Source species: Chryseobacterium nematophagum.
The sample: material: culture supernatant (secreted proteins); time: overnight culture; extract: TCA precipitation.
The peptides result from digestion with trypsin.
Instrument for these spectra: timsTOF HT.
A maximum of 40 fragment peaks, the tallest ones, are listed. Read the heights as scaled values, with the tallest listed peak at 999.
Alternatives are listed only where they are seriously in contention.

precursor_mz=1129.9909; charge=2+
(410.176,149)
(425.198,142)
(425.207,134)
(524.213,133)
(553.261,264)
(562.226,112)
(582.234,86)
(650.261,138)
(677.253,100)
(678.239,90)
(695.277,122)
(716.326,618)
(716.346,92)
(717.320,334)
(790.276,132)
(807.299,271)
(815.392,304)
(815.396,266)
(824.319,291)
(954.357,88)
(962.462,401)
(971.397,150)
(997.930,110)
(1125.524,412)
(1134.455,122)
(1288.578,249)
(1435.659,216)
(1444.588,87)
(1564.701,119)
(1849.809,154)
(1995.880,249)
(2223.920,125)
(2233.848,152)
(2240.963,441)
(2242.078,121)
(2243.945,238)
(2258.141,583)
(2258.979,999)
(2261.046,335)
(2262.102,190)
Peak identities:
  425.207 y3
  553.261 y4
  716.326 y5
  815.392 y6
  962.462 y7
  1125.524 y8
  1288.578 y9
  1435.659 y10
  1564.701 y11
  1849.809 y14
  410.176 b3
  524.213 b4
  695.277 b6
  824.319 b7
  971.397 b8
  1134.455 b9
  1444.588 b11
  807.299 b7-NH3
  954.357 b8-NH3
  2258.979 parent
Rank 1: DFFNGNEFYYFVYQDYK
How sure: 99%
Mods: none | Theoretical neutral mass: 2257.9633 Da | Bond coverage: 11 of 16 | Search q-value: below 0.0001 | Neutral mass: 2257.967 Da